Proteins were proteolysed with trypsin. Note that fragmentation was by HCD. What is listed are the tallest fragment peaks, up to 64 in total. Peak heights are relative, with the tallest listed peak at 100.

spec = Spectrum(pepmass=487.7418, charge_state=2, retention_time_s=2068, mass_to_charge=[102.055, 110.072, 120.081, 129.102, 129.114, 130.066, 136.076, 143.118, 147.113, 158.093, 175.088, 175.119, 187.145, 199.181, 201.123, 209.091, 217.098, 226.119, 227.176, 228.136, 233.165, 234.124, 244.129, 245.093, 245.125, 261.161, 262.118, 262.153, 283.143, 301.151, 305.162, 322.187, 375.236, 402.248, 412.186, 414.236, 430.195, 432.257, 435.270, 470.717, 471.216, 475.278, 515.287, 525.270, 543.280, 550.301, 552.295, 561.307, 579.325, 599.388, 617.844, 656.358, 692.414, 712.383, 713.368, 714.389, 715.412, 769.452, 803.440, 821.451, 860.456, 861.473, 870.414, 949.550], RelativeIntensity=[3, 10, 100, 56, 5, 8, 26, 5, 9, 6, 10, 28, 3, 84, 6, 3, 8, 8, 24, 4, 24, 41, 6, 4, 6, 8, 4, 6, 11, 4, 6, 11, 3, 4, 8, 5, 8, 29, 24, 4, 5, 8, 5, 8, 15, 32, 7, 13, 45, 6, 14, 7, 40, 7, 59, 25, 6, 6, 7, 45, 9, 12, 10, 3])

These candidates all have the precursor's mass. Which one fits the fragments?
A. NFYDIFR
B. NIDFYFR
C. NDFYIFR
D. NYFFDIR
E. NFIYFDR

The peptide is NFYDIFR (A). b and y ions matched in the spectrum: 6 for A, 3 for B, 3 for C, 2 for D and 3 for E.

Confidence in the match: 0.99
Interpreted peaks:
- 120.081: immonium F
- 129.114: immonium R
- 136.076: immonium Y
- 158.093: y1-NH3
- 175.119: y1
- 234.124: a2
- 245.093: b2-NH3
- 262.118: b2
- 305.162: y2-NH3
- 322.187: y2
- 435.270: y3
- 550.301: y4
- 713.368: y5
Apparently also in the isolation window: LIIGDKEIFGISR (3+), giving b2 227.176, y2 262.153, y3 375.236, y4 432.257, y5 579.325, y6 692.414, y7 821.451, y8 949.550